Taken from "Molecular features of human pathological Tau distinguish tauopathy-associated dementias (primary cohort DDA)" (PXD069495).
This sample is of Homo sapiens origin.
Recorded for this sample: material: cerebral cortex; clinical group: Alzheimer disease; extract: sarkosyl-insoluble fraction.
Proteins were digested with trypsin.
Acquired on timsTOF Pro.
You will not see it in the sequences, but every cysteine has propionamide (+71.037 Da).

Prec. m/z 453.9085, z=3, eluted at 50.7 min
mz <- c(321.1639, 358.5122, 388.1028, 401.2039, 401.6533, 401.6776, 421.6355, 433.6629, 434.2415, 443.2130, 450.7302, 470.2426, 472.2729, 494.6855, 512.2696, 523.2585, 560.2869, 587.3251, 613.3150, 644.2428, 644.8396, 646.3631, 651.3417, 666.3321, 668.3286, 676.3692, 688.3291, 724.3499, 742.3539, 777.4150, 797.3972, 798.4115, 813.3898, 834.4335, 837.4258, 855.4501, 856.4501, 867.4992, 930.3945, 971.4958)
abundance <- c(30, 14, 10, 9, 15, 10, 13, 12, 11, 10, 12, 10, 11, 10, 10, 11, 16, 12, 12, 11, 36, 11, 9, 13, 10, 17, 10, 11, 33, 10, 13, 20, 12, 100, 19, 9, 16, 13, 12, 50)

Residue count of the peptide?
Residue count: 12.

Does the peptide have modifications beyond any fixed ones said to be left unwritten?
None.

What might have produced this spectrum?
AGLFHGTELLCK
Probability: 99%
Could also be: none

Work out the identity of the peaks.
* 321.1639 = y2
* 434.2415 = y3
* 676.3692 = y5
* 777.4150 = y6
* 834.4335 = y7
* 971.4958 = y8
* 644.8396 = y11^2
* 813.3898 = b8
* 666.3321 = b7-H2O
* 401.2039 = int(GTEL)

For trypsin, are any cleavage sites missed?
None present.

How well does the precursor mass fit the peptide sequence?
Against the calculated m/z of 453.9078, the error is +1.5 ppm.